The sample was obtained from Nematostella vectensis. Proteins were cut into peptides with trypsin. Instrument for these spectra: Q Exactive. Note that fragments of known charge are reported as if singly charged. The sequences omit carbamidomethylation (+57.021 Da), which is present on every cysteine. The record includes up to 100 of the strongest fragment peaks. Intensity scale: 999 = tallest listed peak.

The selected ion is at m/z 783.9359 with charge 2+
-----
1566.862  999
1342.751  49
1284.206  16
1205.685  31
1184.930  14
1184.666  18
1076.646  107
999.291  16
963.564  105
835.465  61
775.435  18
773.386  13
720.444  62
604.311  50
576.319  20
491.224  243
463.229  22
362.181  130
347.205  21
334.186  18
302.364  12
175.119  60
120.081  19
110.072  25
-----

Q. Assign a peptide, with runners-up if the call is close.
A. [Gln->pyro-Glu]-QIHEIKDFLITAR (near certain, 99%)

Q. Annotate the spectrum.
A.
110.072	H immonium
120.081	F immonium
175.119	y1
334.186	a3
347.205	y3
362.181	b3
463.229	a4
491.224	b4
604.311	b5
720.444	y6
835.465	y7
963.564	y8
1076.646	y9
1205.685	y10
1342.751	y11
1566.862	precursor

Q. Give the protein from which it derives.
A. Large ribosomal subunit protein eL38 (NEMVEDRAFT_v1g226298, A7RKV4), residues 4 to 16.

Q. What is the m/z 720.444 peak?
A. m/z 720.444 is labelled y6, which refers to the last 6 residues (FLITAR), charge 1+.

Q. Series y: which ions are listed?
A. y1, y3, y6, y7, y8, y9, y10 and y11.